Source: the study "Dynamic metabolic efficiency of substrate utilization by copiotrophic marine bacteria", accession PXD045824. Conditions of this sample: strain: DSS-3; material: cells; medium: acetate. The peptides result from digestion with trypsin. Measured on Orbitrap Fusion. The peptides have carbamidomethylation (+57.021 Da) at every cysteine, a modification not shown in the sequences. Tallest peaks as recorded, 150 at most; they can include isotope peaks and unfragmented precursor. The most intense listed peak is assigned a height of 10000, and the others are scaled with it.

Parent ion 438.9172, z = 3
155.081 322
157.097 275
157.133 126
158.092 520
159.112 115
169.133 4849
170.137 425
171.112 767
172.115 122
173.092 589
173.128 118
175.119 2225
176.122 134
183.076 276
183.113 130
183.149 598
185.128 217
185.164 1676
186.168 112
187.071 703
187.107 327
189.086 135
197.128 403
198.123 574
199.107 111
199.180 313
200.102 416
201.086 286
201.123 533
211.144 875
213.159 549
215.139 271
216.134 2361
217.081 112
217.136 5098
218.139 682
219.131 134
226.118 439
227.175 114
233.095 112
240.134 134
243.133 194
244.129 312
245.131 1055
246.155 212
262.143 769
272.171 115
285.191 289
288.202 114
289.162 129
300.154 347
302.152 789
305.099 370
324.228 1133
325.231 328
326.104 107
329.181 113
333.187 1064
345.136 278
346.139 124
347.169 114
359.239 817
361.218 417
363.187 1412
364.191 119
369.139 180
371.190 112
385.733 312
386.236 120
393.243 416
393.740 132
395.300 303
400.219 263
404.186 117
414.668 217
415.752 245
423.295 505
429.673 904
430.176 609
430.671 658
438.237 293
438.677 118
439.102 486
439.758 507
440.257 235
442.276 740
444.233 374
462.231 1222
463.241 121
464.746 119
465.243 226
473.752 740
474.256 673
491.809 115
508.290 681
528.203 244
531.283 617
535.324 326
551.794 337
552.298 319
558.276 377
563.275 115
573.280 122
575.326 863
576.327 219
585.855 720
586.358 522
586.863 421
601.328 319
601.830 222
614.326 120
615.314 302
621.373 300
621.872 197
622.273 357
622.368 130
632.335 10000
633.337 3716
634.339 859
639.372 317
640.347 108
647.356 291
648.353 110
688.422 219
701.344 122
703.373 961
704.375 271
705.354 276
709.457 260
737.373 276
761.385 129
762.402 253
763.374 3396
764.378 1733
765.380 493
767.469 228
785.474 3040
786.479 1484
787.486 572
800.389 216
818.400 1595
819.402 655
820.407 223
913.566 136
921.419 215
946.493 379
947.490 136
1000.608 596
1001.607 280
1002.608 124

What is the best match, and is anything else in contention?
IVGVKDATGDLAR
Est. probability: 0.99
Next best: none in contention

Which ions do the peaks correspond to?
158.09 → y(1)-NH3
175.12 → y(1)
176.12 → y(1) M+1
185.16 → a(2)
186.17 → a(2) M+1
213.16 → b(2)
246.16 → y(2)
285.19 → int. GVK
300.15 → int. DLA
359.24 → y(3)
464.75 → y(9)-H2O++
473.75 → y(9)++
474.26 → y(9)++ M+1
531.28 → y(5)
551.79 → y(11)++
552.30 → y(11)++ M+1
601.33 → y(12)++
601.83 → y(12)++ M+1
614.33 → y(6)-H2O
615.31 → y(6)-NH3
632.34 → y(6)
633.34 → y(6) M+1
634.34 → y(6) M+2
703.37 → y(7)
704.38 → y(7) M+1
800.39 → y(8)-H2O
818.40 → y(8)
819.40 → y(8) M+1
820.41 → y(8) M+2
946.49 → y(9)
947.49 → y(9) M+1
Another precursor seems to contribute: AAGISKPLLVTDK (3+, m/z 438.27): b(3) 200.10, y(3) 363.19, b(5) 400.22, y(6) 688.42, y(7) 785.47, y(8) 913.57, y(9) 1000.61